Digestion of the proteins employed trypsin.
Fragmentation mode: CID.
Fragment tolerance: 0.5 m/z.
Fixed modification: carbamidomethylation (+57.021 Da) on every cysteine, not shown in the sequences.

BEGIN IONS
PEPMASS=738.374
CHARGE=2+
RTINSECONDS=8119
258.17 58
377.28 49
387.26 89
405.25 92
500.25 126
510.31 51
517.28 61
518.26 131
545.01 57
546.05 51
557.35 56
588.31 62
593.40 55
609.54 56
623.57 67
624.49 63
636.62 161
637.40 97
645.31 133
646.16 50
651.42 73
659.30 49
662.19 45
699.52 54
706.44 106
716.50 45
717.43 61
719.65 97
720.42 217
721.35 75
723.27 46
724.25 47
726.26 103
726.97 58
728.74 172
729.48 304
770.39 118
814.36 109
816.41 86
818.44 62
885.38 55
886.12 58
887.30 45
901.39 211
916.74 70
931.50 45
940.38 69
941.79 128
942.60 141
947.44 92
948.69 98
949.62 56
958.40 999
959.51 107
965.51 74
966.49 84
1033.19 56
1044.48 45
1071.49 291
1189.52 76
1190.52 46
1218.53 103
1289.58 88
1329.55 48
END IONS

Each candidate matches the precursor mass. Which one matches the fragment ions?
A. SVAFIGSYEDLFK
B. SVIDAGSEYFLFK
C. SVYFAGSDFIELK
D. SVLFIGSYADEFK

Selected: A, SVAFIGSYEDLFK.

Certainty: 0.99
Annotated peaks:
258.17 → b3
377.28 → a4
387.26 → b4-H2O
405.25 → b4
500.25 → b5-H2O
518.26 → b5
557.35 → b6-H2O
645.31 → y11^2 or b7-NH3
651.42 → y5
662.19 → b7
729.48 → prec-H2O^2
814.36 → y6
901.39 → y7
940.38 → y8-H2O
958.40 → y8
959.51 → y8 isotope
1071.49 → y9
1218.53 → y10
1289.58 → y11
1329.55 → b12